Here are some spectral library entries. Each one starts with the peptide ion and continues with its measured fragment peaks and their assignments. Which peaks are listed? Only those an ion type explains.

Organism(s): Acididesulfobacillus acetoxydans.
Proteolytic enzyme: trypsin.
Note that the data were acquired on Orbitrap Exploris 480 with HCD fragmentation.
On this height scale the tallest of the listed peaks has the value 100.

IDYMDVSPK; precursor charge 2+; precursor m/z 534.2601
-----
954.428 | 83 [y8]
839.400 | 78 [y7]
676.337 | 35 [y6]
545.295 | 34 [y5]
430.266 | 23 [y4]
410.137 | 15 [int DYM]
331.201 | 43 [y3]
244.167 | 68 [y2]
229.119 | 43 [b2]
226.156 | 17 [y2-H2O]
201.124 | 45 [a2]
147.114 | 35 [y1]
136.076 | 72 [imm. Y]
129.103 | 100 [y1-H2O]
104.054 | 22 [imm. M]
-----
Confidence: confident

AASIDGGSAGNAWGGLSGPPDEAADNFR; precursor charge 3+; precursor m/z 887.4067
-----
1502.692 | 8 [y15]
1275.562 | 31 [y12]
1188.538 | 31 [y11]
1131.510 | 39 [y10]
1034.461 | 46 [y9]
972.452 | 16 [b12]
937.413 | 8 [y8]
822.384 | 12 [y7]
693.335 | 10 [y6]
622.297 | 13 [y5]
594.773 | 10 [y11²⁺]
566.259 | 100 [y10²⁺]
551.259 | 9 [y4]
436.232 | 11 [y3]
230.115 | 7 [b3]
175.120 | 8 [y1]
159.093 | 16 [imm. W]
155.083 | 8 [int GP]
127.088 | 9 [int GP-CO]
-----
Confidence: confident